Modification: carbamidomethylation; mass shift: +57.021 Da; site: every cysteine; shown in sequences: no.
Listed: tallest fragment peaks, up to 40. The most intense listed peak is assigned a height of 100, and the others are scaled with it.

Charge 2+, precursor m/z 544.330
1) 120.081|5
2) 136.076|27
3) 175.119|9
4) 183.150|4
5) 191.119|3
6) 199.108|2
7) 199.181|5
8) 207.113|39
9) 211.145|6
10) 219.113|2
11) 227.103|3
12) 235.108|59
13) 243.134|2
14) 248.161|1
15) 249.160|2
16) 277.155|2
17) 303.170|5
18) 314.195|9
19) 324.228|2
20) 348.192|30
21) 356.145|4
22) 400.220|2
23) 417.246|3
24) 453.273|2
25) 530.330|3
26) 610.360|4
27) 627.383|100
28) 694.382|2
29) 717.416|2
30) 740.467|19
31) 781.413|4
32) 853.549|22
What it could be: {"AYLIPLLER": "confident"}
Modifications: none; Calculated monoisotopic mass: 1086.6437 Da; Share of listed intensity explained: 90%; Protein match: Probable ATP-dependent RNA helicase DDX6 (DDX6, P26196); Neutral mass: 1086.645 Da; Residues whose order the peaks leave open: A1-Y2, L7-E8
Peak identities:
  627.383 y5
  235.108 b2
  207.113 a2
  348.192 b3
  136.076 imm(Y)
  853.549 y7
  740.467 y6
  175.119 y1
  314.195 y5++
  211.145 internal IP
  610.360 y5-NH3
  183.150 internal IP-CO
  417.246 y3
  530.330 y4
  400.220 y3-NH3
  324.228 internal LIP
  453.273 internal PLLE
  277.155 internal YL
  249.160 internal YL-CO
  243.134 internal LE

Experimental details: The sample was taken from Homo sapiens. These are HCD spectra.